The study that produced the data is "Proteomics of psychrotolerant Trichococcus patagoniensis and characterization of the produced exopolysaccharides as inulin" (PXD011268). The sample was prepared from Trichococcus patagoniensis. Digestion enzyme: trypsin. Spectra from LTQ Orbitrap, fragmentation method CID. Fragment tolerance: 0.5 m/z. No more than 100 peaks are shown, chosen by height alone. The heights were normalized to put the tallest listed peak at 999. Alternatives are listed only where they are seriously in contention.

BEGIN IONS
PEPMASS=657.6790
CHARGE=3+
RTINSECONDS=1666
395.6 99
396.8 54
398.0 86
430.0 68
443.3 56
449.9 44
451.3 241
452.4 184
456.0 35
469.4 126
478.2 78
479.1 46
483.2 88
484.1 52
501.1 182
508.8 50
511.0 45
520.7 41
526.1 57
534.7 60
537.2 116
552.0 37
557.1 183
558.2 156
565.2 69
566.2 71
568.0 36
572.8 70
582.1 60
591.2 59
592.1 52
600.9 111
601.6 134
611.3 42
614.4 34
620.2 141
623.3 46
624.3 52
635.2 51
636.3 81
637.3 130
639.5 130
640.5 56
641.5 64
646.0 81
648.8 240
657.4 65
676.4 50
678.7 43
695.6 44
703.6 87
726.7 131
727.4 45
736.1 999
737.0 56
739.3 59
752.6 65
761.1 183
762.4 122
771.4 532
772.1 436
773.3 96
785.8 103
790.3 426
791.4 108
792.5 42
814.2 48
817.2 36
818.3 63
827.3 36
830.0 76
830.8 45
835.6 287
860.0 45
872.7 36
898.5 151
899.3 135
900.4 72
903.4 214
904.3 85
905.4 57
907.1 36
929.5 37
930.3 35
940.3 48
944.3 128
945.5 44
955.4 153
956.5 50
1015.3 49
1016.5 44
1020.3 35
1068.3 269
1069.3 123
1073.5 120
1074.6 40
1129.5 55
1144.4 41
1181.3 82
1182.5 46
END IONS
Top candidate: LGMKAPQTAGIIHSDFER
Confidence in the match: very strong, 99%
Competing matches: n/a
Modifications: none
Monoisotopic mass: 1970.0044 Da
Precursor error: +5.5 ppm
Intensity explained: 43%
Backbone bonds with an ion: 10 of 17
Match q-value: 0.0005
Taxon: Trichococcus patagoniensis
Observed mass: 1970.015 Da
Residues the ladder does not order: G2-M3, P6-A9, H13-S14, F16-R18
Interpreted peaks: 451.3 (y3) | 469.4 (b10-H2O++ or b14+++) | 483.2 (b5-H2O) | 501.1 (b5) | 537.2 (y9++) | 566.2 (y4) | 620.2 (y17+++) | 636.3 (y5-NH3) | 703.6 (b14++) | 736.1 (y13++) | 761.1 (b15++) | 771.4 (y14++) | 790.3 (y6) | 791.4 (y6 M+1) | 835.6 (y15++) | 898.5 (b9) | 903.4 (y7) | 904.3 (y7 M+1) | 955.4 (b10) | 956.5 (b10 M+1) | 1073.5 (y9) | 1074.6 (y9 M+1)